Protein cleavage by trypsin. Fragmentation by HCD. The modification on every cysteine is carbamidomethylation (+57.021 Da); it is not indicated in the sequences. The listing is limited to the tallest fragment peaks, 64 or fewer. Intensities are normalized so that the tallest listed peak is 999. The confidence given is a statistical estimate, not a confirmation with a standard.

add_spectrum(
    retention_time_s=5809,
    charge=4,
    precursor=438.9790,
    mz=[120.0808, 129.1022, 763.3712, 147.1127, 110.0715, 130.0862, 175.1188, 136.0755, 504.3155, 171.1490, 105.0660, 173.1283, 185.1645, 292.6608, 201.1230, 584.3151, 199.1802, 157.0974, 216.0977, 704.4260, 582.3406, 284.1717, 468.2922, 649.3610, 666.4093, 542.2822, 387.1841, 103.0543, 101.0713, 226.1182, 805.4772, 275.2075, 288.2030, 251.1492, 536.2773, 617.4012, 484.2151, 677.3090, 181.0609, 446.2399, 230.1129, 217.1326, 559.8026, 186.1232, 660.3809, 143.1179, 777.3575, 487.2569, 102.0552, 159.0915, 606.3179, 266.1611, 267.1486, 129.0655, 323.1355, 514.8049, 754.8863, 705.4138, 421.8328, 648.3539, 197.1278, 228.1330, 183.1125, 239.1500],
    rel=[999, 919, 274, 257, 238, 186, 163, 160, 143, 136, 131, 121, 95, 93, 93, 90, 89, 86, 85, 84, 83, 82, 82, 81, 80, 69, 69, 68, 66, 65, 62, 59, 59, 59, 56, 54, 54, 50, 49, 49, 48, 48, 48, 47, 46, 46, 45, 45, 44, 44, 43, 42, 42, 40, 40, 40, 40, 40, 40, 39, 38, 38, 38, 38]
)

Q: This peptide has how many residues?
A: 16 residues in total.

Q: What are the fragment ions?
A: y1 (147.1127), y2 (275.2075), y4 (504.3155), y5 (617.4012), y6 (704.4260), y7 (805.4772), y14²⁺ (754.8863), b6 (677.3090), b15³⁺ (536.2773), y1-H2O (129.1022), y1-NH3 (130.0862), a2 (217.1326), imm. Q (101.0713), imm. F (120.0808)

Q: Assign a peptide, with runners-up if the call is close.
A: FPSCGKN[+0.9840]GVTSLTQKK - 99%

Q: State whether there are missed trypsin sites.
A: Missed cleavage count: 2; located after K6 and K15.

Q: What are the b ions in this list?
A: b6 and b15.